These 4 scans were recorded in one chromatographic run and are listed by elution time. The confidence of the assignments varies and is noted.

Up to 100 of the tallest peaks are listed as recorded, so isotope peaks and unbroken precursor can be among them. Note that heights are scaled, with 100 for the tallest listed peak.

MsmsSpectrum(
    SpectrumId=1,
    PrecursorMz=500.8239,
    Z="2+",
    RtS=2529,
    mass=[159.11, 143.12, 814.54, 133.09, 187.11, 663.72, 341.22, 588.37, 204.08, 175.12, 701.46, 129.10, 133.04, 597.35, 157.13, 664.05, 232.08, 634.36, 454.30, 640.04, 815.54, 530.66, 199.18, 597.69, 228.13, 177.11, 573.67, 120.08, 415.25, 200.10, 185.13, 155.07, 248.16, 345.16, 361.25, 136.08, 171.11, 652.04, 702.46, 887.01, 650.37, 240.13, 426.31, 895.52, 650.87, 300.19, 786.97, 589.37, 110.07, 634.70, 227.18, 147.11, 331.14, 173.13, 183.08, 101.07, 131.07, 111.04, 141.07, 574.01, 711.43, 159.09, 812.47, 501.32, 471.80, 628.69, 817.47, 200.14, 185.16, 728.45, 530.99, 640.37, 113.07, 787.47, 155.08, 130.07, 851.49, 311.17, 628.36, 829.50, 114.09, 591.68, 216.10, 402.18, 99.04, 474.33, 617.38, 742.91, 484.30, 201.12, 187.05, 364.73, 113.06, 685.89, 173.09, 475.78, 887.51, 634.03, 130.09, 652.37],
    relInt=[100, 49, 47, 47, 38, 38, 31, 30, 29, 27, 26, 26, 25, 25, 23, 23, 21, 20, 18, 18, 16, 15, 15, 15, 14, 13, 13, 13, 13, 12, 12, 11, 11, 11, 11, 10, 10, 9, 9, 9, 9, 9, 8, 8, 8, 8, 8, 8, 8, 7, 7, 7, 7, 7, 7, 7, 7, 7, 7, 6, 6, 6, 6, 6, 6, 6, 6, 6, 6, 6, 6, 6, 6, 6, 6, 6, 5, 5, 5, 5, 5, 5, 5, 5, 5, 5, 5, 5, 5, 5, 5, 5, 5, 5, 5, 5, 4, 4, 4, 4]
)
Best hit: SVLINIITK
Probability: 0.99
Formula: C46H85N11O13
Protein: Proteasome subunit beta type-1 (Prosbeta6, P40304)
Identified fragments:
mz,ion
129.10,y(1)-H2O
130.09,y(1)-NH3
147.11,y(1)
159.11,a(2)
187.11,b(2)
248.16,y(2)
300.19,b(3)
341.22,int. LIN
361.25,y(3)
454.30,int. LINI
474.33,y(4)
588.37,y(5)
589.37,y(5) isotope
701.46,y(6)
702.46,y(6) isotope
814.54,y(7)
815.54,y(7) isotope

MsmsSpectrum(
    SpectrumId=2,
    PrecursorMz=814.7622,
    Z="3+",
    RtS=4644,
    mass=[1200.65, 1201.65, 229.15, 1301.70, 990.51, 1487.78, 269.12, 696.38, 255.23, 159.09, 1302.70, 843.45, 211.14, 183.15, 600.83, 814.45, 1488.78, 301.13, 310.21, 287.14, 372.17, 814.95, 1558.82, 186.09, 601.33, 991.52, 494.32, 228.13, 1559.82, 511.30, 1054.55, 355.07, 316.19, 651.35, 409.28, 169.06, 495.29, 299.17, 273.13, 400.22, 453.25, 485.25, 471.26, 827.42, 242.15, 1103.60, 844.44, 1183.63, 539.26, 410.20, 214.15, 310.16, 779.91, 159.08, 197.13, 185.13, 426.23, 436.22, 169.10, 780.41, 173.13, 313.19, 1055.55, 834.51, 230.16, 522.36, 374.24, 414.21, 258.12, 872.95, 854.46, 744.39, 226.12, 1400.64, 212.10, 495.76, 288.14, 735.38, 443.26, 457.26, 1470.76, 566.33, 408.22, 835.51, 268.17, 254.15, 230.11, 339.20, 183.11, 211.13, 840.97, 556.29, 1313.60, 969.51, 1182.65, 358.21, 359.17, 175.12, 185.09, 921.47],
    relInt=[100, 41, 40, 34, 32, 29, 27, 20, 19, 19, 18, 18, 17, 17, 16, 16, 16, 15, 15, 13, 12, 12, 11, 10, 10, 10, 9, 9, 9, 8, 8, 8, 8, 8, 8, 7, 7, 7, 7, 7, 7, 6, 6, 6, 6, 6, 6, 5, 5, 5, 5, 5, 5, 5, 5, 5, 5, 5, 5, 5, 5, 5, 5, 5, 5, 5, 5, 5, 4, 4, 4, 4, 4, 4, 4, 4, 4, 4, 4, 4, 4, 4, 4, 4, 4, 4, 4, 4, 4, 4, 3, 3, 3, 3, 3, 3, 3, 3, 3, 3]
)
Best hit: GTQLALNWAWTPIFFGQHNIK
Probability: 0.99
Formula: C117H168N30O28
Protein: GH02075p (Tspo, Q9VPR1)
Identified fragments:
mz,ion
159.08,b(2)
159.09,imm W
183.15,int. PI-CO
185.13,int. LA
186.09,int. GQ
211.14,int. PI
212.10,int. TQ-H2O
214.15,int. QL-CO
228.13,int. LN
230.11,int. TQ
242.15,int. QL
258.12,int. WA
269.12,b(3)-H2O
273.13,int. NW-CO
287.14,b(3)
288.14,int. WT
299.17,int. ALN
301.13,int. NW
313.19,int. QLA
358.21,int. PIF
359.17,int. AWT
372.17,int. NWA
374.24,y(3)
400.22,b(4)
414.21,int. LNW
443.26,a(5)
453.25,b(5)-H2O
471.26,b(5)
485.25,int. ALNW
495.76,y(8)(2+)
511.30,y(4)
566.33,b(6)-H2O
600.83,y(10)(2+)
601.33,y(10)(2+) isotope
651.35,y(11)(2+)
696.38,y(6)
735.38,y(12)-H2O(2+)
744.39,y(12)(2+)
779.91,y(13)(2+)
780.41,y(13)(2+) isotope
843.45,y(7)
844.44,y(7) isotope
872.95,y(14)(2+)
921.47,y(15)-NH3(2+)
990.51,y(8)
991.52,y(8) isotope
1103.60,y(9)
1183.63,y(10)-NH3
1200.65,y(10)
1201.65,y(10) isotope
1301.70,y(11)
1302.70,y(11) isotope
1470.76,y(12)-NH3
1487.78,y(12)
1488.78,y(12) isotope
1558.82,y(13)
1559.82,y(13) isotope

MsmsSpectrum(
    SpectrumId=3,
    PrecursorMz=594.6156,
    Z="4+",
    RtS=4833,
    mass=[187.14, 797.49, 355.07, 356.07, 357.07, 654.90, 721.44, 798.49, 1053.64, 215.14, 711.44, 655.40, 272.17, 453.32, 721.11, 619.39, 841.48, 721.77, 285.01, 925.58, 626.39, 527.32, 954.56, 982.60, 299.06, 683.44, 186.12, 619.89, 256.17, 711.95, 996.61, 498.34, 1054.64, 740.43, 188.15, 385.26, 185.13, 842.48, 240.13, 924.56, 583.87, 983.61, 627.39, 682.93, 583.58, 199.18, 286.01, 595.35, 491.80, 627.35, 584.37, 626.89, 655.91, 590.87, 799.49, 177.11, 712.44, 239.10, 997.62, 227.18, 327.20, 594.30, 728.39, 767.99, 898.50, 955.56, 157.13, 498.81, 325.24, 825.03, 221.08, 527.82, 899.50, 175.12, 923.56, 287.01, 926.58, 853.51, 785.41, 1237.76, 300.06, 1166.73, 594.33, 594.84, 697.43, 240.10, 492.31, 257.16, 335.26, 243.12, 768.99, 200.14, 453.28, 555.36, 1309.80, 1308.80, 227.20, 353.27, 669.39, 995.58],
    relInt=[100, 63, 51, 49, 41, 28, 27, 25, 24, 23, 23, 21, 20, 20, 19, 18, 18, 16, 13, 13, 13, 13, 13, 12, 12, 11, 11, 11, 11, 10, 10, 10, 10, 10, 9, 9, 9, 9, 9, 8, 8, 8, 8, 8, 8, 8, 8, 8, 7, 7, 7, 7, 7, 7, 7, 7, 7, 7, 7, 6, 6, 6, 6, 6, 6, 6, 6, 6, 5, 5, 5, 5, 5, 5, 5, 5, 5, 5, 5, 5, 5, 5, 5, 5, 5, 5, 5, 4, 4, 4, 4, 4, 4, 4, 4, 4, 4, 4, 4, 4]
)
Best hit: TIAGKEQLLIAAIAK[+57.0215]GLEIIPR
Probability: 0.75
Identified fragments:
mz,ion
157.13,int. IA-CO
175.12,y(1)
185.13,int. IA
186.12,int. GK
187.14,a(2)
188.15,a(2) isotope
199.18,int. LL-CO
215.14,b(2)
227.18,int. LL
256.17,int. IAA
257.16,int. AK[+57.0215]
272.17,y(2)
327.20,int. AAIA
385.26,y(3)
453.28,b(5)-H2O
491.80,y(8)(2+)
492.31,y(8)(2+) isotope
498.34,y(4)
527.32,y(9)(2+)
527.82,y(9)(2+) isotope
583.87,y(10)(2+)
584.37,y(10)(2+) isotope
619.39,y(11)(2+)
619.89,y(11)(2+) isotope
627.39,y(5)
654.90,y(12)(2+)
655.40,y(12)(2+) isotope
655.91,y(12)(2+) 2nd isotope
697.43,b(14)(2+)
711.44,y(13)(2+)
711.95,y(13)(2+) isotope
712.44,y(13)(2+) 2nd isotope
721.11,y(20)(3+)
721.44,y(20)(3+) isotope
721.77,y(20)(3+) 2nd isotope
728.39,b(7)
767.99,y(14)(2+)
797.49,y(7)
798.49,y(7) isotope
799.49,y(7) 2nd isotope
841.48,b(8)
842.48,b(8) isotope
954.56,b(9)
955.56,b(9) isotope
982.60,y(8)
983.61,y(8) isotope
1053.64,y(9)
1054.64,y(9) isotope
1166.73,y(10)
1237.76,y(11)
1308.80,y(12)
1309.80,y(12) isotope

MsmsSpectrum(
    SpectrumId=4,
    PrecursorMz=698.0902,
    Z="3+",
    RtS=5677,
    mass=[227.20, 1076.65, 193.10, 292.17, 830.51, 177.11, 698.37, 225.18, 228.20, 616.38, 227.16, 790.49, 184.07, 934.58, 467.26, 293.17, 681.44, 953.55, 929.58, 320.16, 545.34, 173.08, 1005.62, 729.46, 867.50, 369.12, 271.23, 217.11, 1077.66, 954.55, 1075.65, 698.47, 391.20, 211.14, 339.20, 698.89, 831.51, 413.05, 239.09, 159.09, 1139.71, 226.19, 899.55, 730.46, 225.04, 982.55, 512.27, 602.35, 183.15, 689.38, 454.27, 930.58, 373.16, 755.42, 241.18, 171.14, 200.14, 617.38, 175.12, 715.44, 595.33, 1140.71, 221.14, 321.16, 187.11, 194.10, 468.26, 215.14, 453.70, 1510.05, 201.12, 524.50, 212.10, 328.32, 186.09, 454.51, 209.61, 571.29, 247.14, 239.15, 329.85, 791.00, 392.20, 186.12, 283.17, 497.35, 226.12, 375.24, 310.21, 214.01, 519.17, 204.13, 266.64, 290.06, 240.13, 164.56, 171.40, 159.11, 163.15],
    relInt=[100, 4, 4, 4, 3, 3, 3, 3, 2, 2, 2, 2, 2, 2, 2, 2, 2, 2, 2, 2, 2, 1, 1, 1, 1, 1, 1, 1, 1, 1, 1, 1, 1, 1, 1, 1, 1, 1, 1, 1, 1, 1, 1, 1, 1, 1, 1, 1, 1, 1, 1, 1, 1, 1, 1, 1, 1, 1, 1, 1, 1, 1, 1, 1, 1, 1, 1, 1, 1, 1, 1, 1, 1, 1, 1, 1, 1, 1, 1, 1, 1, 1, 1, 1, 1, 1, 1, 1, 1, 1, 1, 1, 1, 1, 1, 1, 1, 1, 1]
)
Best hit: PQLQPLIYPLVTIATGVIR
Probability: 0.90
Formula: C99H166N24O25
Protein: Nucleolar complex protein 2 (Noc2, Q9VIF0)
Identified fragments:
mz,ion
175.12,y(1)
226.12,b(2)
339.20,b(3)
467.26,b(4)
468.26,b(4) isotope
545.34,y(5)
616.38,y(6)
617.38,y(6) isotope
729.46,y(7)
790.49,b(7)
830.51,y(8)
831.51,y(8) isotope
929.58,y(9)
930.58,y(9) isotope
953.55,b(8)
954.55,b(8) isotope
1139.71,y(11)
1140.71,y(11) isotope

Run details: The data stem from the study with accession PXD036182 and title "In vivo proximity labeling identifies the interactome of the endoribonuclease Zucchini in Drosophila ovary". This sample is of Drosophila melanogaster origin. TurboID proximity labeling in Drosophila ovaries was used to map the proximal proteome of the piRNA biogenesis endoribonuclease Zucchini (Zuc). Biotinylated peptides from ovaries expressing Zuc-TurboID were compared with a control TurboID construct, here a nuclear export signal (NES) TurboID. Recorded for this sample: material: ovary; genotype: transgenic Zucchini-TurboID; treatment: bait: Zucchini-TurboID; extract: streptavidin-enriched biotinylated peptides. The digesting enzyme was trypsin. Fragmentation by HCD; spectra measured on Orbitrap Eclipse.